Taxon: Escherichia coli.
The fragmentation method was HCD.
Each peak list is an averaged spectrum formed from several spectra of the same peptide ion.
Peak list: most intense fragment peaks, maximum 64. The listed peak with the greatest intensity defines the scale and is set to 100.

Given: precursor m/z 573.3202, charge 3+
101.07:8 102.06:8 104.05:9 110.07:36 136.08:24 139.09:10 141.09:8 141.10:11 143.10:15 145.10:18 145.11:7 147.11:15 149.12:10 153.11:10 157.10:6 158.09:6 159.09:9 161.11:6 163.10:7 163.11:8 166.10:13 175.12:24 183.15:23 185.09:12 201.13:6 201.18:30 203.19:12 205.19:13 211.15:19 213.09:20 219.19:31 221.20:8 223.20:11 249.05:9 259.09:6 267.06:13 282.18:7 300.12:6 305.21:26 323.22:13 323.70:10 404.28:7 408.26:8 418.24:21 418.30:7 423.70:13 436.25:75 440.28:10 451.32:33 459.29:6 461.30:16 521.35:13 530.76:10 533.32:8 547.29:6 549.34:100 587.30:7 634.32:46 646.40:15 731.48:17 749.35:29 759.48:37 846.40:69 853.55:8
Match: [+304.2054]-MLPLLPDSEGSVR - 99%
Mods: an iTRAQ 8-plex tag on the N-terminus; Formula: C68[13C]7H128N19[15N]O23S; Theoretical neutral mass: 1716.9387 Da; Matched intensity: 54%; Bond coverage: 10 of 12; Protein match: USG-1 protein (usg, P08390)
Explained peaks:
101.07 8 none
102.06 8 imm E
104.05 9 imm M
110.07 36 none
136.08 24 none
139.09 10 none
141.09 8 none
141.10 11 none
143.10 15 none
145.10 18 none
145.11 7 none
147.11 15 none
149.12 10 none
153.11 10 none
157.10 6 none
158.09 6 y1-17
159.09 9 none
161.11 6 none
163.10 7 none
163.11 8 none
166.10 13 none
175.12 24 y1
183.15 23 internal LP-28
185.09 12 internal PD-28
201.13 6 none
201.18 30 none
203.19 12 none
205.19 13 none
211.15 19 internal LP
213.09 20 internal PD
219.19 31 none
221.20 8 none
223.20 11 none
249.05 9 none
259.09 6 none
267.06 13 none
282.18 7 none
300.12 6 internal PDS
305.21 26 cleaved tag
323.22 13 none
323.70 10 none
404.28 7 none
408.26 8 a1
418.24 21 y4
418.30 7 none
423.70 13 y8^2+
436.25 75 b1
440.28 10 none
451.32 33 none
459.29 6 none
461.30 16 none
521.35 13 a2
530.76 10 none
533.32 8 none
547.29 6 y5
549.34 100 b2
587.30 7 none
634.32 46 y6
646.40 15 b3
731.48 17 a4
749.35 29 y7
759.48 37 b4
846.40 69 y8
853.55 8 none